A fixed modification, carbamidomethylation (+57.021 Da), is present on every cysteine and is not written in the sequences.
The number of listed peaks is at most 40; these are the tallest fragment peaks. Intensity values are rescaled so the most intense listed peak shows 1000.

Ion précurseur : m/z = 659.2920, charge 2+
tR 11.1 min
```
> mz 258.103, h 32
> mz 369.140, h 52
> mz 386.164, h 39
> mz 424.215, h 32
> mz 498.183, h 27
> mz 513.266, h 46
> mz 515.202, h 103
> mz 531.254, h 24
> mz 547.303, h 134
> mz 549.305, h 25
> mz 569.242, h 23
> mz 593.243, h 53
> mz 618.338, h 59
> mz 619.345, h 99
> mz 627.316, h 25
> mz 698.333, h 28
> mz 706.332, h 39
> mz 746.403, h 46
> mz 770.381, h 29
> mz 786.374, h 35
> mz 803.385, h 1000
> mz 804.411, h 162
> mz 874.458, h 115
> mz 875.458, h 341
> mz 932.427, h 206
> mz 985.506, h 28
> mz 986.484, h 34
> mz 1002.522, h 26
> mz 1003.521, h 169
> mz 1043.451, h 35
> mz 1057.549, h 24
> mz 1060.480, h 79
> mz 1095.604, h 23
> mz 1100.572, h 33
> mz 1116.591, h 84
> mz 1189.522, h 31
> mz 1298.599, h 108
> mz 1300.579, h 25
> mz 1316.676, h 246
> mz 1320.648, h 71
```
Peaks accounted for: y(5) = 593.243, y(6) +L = 706.332, y(7) +P = 803.385, y(8) +E = 932.427, y(9) +Q = 1060.480, y(10) +E = 1189.522, b(3) +GAE = 258.103, b(4) +Q = 386.164, b(5) +E = 515.202, y(9)-NH3 = 1043.451, b(4)-NH3 = 369.140, b(5)-NH3 = 498.183
Rank 1: GAEQEPLSDSER [99%]
Modifications: none
Molecular formula: C52H84N16O24
Calculated mass: 1316.5844 Da
Share of listed intensity explained: 45%
Backbone bonds with an ion: 6 of 11

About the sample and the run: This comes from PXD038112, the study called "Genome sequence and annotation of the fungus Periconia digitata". Sample organism: Periconia digitata. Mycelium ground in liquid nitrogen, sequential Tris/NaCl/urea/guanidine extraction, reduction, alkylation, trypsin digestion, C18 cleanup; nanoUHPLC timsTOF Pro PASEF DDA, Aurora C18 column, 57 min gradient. Recorded for this sample: strain: Y3 (CNCM I-4278); material: mycelium. The peptides result from digestion with trypsin. Instrument | timsTOF Pro.